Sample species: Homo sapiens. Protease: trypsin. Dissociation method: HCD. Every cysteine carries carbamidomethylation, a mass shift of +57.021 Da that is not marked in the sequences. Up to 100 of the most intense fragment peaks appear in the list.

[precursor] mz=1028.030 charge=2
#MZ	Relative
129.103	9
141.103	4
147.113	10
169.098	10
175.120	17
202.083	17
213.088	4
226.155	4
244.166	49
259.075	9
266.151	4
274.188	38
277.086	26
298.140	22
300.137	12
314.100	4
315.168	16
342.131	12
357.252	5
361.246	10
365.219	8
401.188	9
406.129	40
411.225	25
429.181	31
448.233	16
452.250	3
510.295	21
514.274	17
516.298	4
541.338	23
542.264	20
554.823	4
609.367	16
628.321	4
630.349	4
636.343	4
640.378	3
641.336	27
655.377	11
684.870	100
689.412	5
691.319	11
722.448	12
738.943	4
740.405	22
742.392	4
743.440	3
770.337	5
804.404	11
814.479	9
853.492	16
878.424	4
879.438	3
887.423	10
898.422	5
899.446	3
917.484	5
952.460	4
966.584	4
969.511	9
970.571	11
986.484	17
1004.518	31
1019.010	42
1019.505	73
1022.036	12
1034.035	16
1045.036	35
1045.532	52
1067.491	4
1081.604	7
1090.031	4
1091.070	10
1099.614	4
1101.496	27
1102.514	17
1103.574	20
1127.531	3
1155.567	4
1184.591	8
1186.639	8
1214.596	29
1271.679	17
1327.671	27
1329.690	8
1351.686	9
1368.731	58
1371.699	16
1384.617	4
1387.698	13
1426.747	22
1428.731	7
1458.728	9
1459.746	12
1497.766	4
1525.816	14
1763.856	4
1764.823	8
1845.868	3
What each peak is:
175.120 y1 +R
448.233 y3 +WS
691.319 y5 +QD
804.404 y6 +L
917.484 y7 +L
1004.518 y8 +S
1271.679 y11 +PAV
636.343 y11^2
1368.731 y12 +P
684.870 y12^2
1497.766 y13 +E
879.438 y15^2 +ME
952.460 b8
1019.010 prec-18^2
1019.505 prec-17^2
266.151 int PPA
365.219 int PPAV
452.250 int PPAVS
Proposed peptides:
1) [Acetyl]-VRMEEPPAVSLLQDWSR (0.90)
PTMs: acetylation on the N-terminus | Chemical formula: C90H143N25O28S | Calculated mass: 2054.0255 Da | Intensity explained: 28% | Backbone bonds with an ion: 11 of 16 | Species: Homo sapiens